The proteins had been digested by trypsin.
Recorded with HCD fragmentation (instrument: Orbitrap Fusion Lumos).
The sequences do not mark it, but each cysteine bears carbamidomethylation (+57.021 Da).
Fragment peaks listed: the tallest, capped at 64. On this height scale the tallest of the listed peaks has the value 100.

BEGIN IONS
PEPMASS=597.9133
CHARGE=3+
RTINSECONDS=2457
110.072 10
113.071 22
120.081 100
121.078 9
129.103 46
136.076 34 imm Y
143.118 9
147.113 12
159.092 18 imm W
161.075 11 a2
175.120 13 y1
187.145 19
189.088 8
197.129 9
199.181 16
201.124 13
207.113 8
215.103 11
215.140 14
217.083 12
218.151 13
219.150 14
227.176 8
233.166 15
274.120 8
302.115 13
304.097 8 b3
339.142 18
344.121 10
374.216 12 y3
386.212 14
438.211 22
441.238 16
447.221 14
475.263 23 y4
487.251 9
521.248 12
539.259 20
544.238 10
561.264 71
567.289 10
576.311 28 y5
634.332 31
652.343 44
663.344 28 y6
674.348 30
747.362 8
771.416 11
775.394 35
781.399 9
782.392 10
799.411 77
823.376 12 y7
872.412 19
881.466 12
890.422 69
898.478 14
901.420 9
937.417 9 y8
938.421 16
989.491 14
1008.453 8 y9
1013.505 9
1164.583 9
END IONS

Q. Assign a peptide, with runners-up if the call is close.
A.
#1 GMDWMYANCSTTAQR (confident, 99%)
Looks chimeric with: SNHVTLFVDTINNDKA [z=3] - 218.15: y2 | 339.14: b3 | 438.21: b4 | 447.22: y4 | 539.26: b5 | 561.26: y5 | 652.34: b6 | 674.35: y6 | 775.39: y7 | 799.41: b7 | 890.42: y8 | 898.48: b8 | 989.49: y9 | 1013.51: b9